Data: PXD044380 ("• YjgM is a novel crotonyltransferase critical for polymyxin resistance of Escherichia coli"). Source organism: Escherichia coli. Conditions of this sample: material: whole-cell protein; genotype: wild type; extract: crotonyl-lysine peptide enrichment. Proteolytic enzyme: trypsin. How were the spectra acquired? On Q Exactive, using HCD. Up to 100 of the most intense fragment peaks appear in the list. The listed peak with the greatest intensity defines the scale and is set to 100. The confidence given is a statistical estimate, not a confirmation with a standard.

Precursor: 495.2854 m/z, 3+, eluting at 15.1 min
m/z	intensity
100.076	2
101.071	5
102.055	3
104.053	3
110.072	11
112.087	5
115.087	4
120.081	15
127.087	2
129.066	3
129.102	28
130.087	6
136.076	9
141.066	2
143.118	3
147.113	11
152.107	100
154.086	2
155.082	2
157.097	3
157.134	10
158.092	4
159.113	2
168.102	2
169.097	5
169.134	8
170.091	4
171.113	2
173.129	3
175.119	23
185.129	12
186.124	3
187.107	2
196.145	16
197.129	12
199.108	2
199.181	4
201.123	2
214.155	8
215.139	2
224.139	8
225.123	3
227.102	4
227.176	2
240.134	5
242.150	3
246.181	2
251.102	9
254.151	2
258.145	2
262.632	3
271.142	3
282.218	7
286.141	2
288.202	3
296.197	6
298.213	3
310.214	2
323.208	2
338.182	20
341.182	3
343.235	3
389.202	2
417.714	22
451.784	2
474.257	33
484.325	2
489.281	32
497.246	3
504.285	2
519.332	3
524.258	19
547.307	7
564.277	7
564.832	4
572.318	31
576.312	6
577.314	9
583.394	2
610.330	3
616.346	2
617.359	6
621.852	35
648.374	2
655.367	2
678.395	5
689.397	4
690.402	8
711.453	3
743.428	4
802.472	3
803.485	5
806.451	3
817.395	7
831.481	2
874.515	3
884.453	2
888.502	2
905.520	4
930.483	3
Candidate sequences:
1. QLVK[+68.0262]LGGRPEYR, 0.99
Mods: crotonylation on K4
Chemical formula: C67H110N20O18
Calculated mass: 1482.8307 Da
Bonds covered: 9 of 11
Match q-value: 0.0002
Protein: Ribose-5-phosphate isomerase A (rpiA, P0A7Z2)
Protein positions: 146-157
Protein's organism: Escherichia coli
Residues whose order the peaks leave open: G7-R8, P9-E10
Peak assignments:
  621.852 y10^2+
  474.257 y8^2+
  489.281 prec-H2O^3+
  572.318 y9^2+
  175.119 y1
  417.714 y7^2+
  338.182 y2
  136.076 imm(Y)
  224.139 b2-H2O
  214.155 a2
  564.277 y4
  817.395 y7-NH3
  678.395 y11^2+
  101.071 a1
  112.087 imm(R-NH3)
  564.832 b10-H2O^2+
  158.092 y1-NH3
  102.055 imm(E)
  519.332 b4-H2O
  225.123 b2-NH3
  930.483 y8-NH3
  242.150 b2
  323.208 b3-H2O
  451.784 b8-H2O^2+
  389.202 y6^2+
  655.367 b11^2+